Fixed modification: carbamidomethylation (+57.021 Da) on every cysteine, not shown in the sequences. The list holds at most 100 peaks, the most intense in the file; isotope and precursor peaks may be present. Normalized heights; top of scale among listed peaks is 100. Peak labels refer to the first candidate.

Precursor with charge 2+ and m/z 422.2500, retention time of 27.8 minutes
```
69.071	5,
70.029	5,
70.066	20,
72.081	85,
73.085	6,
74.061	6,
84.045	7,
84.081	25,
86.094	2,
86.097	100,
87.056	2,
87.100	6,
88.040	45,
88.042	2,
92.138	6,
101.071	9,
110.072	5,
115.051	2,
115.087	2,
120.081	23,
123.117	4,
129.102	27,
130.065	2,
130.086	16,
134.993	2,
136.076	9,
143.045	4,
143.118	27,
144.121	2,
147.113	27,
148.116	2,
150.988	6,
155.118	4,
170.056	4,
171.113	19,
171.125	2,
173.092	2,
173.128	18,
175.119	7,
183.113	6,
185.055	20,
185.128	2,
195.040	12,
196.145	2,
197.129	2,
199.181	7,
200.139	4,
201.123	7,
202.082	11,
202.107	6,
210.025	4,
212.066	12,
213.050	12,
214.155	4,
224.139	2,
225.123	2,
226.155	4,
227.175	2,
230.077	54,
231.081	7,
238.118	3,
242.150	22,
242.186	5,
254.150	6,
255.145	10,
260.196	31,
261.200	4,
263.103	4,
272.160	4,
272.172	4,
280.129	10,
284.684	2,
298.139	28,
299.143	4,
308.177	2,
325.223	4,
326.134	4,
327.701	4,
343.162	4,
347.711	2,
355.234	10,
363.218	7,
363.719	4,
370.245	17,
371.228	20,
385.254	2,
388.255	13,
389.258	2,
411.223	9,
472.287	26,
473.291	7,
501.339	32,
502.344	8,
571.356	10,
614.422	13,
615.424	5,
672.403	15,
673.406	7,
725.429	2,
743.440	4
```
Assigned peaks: 84.045: Imm-Q-NH3; 84.081: Imm-K-NH3; 86.097: Imm-L/I; 87.056: Imm-N; 87.100: Imm-L/I 13C; 88.040: a1; 101.071: Imm-Q; 129.102: y1-H2O; 130.086: y1-NH3; 147.113: y1; 148.116: y1 13C; 202.082: a2; 212.066: b2-H2O; 213.050: b2-NH3; 230.077: b2; 231.081: b2 13C; 242.186: y2-H2O; 260.196: y2; 261.200: y2 13C; 326.134: b3-NH3; 343.162: b3; 355.234: int(ILQ); 370.245: y3-H2O; 371.228: y3-NH3; 388.255: y3; 389.258: y3 13C; 501.339: y4; 502.344: y4 13C; 614.422: y5; 615.424: y5 13C
Proposed peptide: DNILQLK
Conf.: confident, 99%
Modifications: none | Monoisotopic mass: 842.4862 Da | Cleavages seen: 5 of 6 | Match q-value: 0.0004 | Organism: Roseburia intestinalis | Neutral mass: 842.485 Da | Residues the ladder does not order: D1-N2

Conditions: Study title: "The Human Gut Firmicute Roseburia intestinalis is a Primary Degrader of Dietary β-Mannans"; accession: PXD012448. The biological source of the sample is Roseburia intestinalis L1-82. Conditions of this sample: strain: L1-82; genome: PRJNA30005; medium: YCFA with 0.5% acetylated galactoglucomannan; time: mid-exponential phase. Digestion protease: trypsin. Instrument and fragmentation method: Q Exactive, HCD.